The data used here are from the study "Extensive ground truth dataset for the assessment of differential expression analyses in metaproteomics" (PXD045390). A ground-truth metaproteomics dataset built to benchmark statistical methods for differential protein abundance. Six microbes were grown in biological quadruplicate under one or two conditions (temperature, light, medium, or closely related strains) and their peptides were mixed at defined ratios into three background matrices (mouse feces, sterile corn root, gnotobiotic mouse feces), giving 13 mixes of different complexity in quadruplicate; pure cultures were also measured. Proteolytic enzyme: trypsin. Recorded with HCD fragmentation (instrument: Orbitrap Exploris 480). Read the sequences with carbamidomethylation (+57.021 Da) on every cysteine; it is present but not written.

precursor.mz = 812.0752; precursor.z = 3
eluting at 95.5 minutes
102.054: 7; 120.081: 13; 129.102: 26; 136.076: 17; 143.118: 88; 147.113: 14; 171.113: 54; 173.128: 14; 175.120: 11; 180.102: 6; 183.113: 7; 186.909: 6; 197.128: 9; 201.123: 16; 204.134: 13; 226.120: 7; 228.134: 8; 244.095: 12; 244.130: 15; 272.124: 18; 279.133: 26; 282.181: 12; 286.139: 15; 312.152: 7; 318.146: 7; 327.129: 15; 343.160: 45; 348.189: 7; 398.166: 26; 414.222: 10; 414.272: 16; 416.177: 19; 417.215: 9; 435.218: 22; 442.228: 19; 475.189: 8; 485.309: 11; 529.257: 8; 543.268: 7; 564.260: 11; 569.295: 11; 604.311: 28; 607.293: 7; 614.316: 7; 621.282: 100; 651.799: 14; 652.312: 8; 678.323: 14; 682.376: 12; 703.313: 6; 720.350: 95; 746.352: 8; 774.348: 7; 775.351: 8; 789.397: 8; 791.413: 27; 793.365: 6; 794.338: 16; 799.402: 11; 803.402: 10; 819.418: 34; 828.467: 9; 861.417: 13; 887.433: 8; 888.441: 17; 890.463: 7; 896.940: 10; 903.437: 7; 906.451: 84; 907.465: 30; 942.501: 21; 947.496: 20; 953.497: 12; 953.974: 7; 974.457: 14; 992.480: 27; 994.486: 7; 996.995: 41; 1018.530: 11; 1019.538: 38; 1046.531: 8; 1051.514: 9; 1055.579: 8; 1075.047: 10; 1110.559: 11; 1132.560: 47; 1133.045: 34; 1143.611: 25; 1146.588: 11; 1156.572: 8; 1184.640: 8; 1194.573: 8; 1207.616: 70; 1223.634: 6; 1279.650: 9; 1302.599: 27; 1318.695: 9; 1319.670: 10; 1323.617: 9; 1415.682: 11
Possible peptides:
1. AVDGVSLACDKGEILSVVGESGSGK 99%
Modifications: only the fixed ones
Elemental formula: C101H172N28O39S
Bonds covered: 19 of 24
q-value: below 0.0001
Order taken from the database: A1-V2, C9-K11, G12-E13, G22-S23
Assignments:
ion	m/z
y(1)	147.113
y(2)	204.134
y(4)	348.189
y(5)	435.218
y(6)	564.260
y(7)	621.282
y(8)	720.350
y(9)	819.418
y(10)	906.451
y(11)	1019.538
y(14)	1318.695
y(17) 2+	861.417
y(18) 2+	896.940
y(20) 2+	996.995
y(21) 2+	1046.531
y(22) 2+	1075.047
y(23) 2+	1132.560
b(2)	171.113
b(3)	286.139
b(4)	343.160
b(5)	442.228
b(6)	529.257
b(13)	1302.599
b(13) 2+	651.799
b(14)	1415.682
b(18) 2+	907.465
y(1)-H2O	129.102
y(10)-H2O	888.441
b(16)-H2O 2+	799.402
a(2)	143.118
internal SL-CO	173.128
internal SL-H2O	183.113
internal SL	201.123
internal DK	244.130
internal VDG	272.124
immonium E	102.054